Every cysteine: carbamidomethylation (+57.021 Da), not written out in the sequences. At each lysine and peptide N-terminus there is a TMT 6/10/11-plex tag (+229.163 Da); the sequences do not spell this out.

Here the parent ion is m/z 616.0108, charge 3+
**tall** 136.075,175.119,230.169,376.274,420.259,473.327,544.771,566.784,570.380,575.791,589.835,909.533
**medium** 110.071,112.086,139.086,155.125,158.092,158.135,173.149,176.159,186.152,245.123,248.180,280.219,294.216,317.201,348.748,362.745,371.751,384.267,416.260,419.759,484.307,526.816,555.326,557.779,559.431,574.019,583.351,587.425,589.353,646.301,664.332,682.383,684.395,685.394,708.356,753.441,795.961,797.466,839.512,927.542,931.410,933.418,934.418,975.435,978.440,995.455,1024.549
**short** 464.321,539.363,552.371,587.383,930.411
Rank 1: KDHNVGS(ph)PPK
Match confidence: moderate
Competing matches: KHDNVGS(ph)PPK - very low
These differ by one swap of neighbours.
Peak assignments (first sequence): 376.27 -> y1+ | 473.33 -> y2+ | 570.38 -> y3+ | 587.43 -> b1+ | 294.22 -> b1++ | 839.51 -> b3+ | 420.26 -> b3++ | 526.82 -> b5++ | 555.33 -> b6++ | 552.37 -> y3-H2O+ | 909.53 -> y7-H3PO4+ | 589.84 -> b7-H3PO4++ | 559.43 -> a1+ | 583.35 -> p-H3PO4+++ | 110.07 -> imm. H | 230.17 -> cleaved tag

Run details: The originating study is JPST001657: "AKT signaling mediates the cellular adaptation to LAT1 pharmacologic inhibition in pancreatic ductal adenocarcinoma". The sample derives from Homo sapiens. Protein cleavage by trypsin. Acquired on Q Exactive.